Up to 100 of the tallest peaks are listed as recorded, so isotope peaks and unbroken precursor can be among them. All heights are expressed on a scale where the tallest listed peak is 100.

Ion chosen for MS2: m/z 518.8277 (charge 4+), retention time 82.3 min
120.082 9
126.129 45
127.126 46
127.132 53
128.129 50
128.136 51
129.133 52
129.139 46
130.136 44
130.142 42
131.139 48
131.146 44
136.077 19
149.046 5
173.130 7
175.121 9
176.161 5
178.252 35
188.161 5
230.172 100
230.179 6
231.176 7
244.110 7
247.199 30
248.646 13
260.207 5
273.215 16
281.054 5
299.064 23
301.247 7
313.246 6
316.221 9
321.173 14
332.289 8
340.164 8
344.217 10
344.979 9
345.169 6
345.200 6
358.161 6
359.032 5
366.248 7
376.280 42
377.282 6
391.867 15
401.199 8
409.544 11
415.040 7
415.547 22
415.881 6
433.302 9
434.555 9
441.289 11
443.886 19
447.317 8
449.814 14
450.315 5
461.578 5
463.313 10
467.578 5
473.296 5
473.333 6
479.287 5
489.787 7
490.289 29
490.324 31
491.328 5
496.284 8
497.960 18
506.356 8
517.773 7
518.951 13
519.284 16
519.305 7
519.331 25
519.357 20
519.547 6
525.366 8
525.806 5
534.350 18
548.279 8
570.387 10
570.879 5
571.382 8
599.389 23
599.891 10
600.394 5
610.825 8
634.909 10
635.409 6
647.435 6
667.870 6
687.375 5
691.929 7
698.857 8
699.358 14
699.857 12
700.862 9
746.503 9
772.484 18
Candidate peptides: {"(+229.16)-K(+229.16)PTLLEGANSLNK(+229.16)": "firm"}
Mods: a TMT 6/10/11-plex tag on the N-terminus, a TMT 6/10/11-plex tag on K1 and a TMT 6/10/11-plex tag on K13
Molecular formula: C84[13C]12H165N20[15N]3O26
Calculated mass: 2071.2610 Da
Error: +10.0 ppm
Intensity explained: 52%
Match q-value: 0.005
Taxon: Desulfitobacterium hafniense
Matched peaks:
230.172: intact tag
127.132: reporter ion
129.133: reporter ion
128.136: reporter ion
128.129: reporter ion
131.139: reporter ion
129.139: reporter ion
127.126: reporter ion
126.129: reporter ion
131.146: reporter ion
130.136: reporter ion
376.280: y1
130.142: reporter ion
490.324: y2
599.389: b7²⁺
449.814: b4²⁺
599.891: b7²⁺ 13C
634.909: b8²⁺
506.356: b5²⁺
231.176: intact tag 13C
691.929: b9²⁺
635.409: b8²⁺ 13C
377.282: y1 13C
600.394: b7²⁺ 13C2
570.879: b6²⁺
450.315: b4²⁺ 13C
473.296: y2-NH3
491.328: y2 13C

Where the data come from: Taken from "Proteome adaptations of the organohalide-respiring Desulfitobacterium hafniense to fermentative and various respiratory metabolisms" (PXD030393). Taxonomy: Desulfitobacterium hafniense DCB-2. Conditions of this sample: strain: DCB-2; material: cells; extract: OFF-Gel peptide fraction; fraction: 11. The enzyme used for digestion was trypsin. Which instrument and fragmentation? Orbitrap Fusion Lumos and HCD.